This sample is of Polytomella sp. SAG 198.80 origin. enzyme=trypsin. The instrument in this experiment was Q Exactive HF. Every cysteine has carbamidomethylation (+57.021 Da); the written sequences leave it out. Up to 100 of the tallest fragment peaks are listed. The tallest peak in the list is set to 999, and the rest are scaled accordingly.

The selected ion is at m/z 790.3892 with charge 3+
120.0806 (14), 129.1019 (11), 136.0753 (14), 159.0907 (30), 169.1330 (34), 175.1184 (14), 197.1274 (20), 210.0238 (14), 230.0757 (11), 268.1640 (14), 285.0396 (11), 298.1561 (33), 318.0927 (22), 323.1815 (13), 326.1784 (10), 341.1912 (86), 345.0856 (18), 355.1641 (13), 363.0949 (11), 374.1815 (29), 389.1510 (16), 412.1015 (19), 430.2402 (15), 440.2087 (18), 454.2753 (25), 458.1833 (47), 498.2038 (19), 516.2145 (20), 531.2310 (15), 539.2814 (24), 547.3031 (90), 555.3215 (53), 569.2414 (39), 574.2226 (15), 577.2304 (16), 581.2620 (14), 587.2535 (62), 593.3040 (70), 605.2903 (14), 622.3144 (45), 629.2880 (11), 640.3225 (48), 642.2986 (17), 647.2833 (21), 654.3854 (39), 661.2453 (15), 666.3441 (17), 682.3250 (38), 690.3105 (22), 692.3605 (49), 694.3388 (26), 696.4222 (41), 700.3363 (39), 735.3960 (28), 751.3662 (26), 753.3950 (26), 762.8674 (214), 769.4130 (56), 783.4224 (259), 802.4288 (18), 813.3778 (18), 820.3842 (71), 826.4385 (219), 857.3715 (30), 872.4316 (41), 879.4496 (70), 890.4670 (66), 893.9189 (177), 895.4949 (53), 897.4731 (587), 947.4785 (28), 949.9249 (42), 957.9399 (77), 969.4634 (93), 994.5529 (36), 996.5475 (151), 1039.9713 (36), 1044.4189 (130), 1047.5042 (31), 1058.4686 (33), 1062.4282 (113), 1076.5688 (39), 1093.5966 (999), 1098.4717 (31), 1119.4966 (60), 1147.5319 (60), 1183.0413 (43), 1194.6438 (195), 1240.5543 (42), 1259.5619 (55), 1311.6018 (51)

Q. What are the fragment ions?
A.
341.1912 → y3 +HGK
454.2753 → y4 +I
555.3215 → y5 +T
654.3854 → y6 +V
769.4130 → y7 +D
826.4385 → y8 +G
897.4731 → y9 +A
996.5475 → y10 +V
1093.5966 → y11 +P
547.3031 → y11++
1194.6438 → y12 +T
516.2145 → b6
587.2535 → b7 +A
700.3363 → b8 +I
1062.4282 → b11 +CDS
129.1019 → y1-H2O
323.1815 → y3-H2O
879.4496 → y9-H2O
1076.5688 → y11-NH3
947.4785 → y19-NH3++
498.2038 → b6-H2O
569.2414 → b7-H2O
682.3250 → b8-H2O
1044.4189 → b11-H2O
169.1330 → int. PV-CO
197.1274 → int. PV
268.1640 → int. PVA
345.0856 → int. CDS-H2O
363.0949 → int. CDS
440.2087 → int. PVAGD
539.2814 → int. PVAGDV
159.0907 → imm W

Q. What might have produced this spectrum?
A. ASGWGGAICDSLTPVAGDVTIHGK (99%)

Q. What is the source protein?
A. Isochorismatase-like domain-containing protein (PPAR00522_LOCUS14767, A0A7S0VCW5, Polytomella parva), residues 88 to 111.

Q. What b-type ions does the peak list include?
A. b6, b7, b8 and b11.

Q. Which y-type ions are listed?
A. y3, y4, y5, y6, y7, y8, y9, y10, y11 and y12.